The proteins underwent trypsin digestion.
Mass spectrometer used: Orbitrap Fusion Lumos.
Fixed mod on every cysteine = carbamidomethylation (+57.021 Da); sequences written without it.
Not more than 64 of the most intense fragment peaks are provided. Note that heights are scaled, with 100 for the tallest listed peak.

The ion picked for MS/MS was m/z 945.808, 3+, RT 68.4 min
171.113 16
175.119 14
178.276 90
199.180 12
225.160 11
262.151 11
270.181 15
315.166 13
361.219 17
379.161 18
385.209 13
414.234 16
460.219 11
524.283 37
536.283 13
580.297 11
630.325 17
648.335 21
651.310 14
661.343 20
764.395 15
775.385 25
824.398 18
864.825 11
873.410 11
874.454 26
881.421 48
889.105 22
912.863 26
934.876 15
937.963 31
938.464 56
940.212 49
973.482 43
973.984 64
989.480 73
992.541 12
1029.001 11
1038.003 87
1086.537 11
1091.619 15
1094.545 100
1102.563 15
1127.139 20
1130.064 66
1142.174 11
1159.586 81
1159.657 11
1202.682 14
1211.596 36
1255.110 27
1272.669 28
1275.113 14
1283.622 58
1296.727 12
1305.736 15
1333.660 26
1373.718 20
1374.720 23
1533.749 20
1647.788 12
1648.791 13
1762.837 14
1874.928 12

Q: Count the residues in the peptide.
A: 26 amino acid residues.

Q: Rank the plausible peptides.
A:
1. GLVGSYAIEALNNCTLGIDVNHYVSR | 0.99

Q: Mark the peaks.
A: 171.113: b(2), 175.119: y(1), 262.151: y(2), 270.181: b(3), 361.219: y(3), 379.161: internal-GSYA, 385.209: internal-AIEA, 414.234: b(5), 524.283: y(4), 580.297: y(10)^2, 630.325: b(7)-H2O, 648.335: b(7), 661.343: y(5), 775.385: y(6), 824.398: y(14)^2, 874.454: y(7), 881.421: y(15)^2, 889.105: y(24)^3, 937.963: y(16)^2, 938.464: y(16)^2 13C, 973.482: y(17)^2, 973.984: y(17)^2 13C, 989.480: y(8), 1029.001: y(18)-H2O^2, 1038.003: y(18)^2, 1094.545: y(19)^2, 1102.563: y(9), 1130.064: y(20)^2, 1159.586: y(10), 1211.596: y(21)^2, 1255.110: y(22)^2, 1272.669: y(11), 1275.113: y(23)-NH3^2, 1283.622: y(23)^2, 1373.718: y(12), 1374.720: y(12) 13C, 1533.749: y(13), 1647.788: y(14), 1648.791: y(14) 13C, 1874.928: y(16)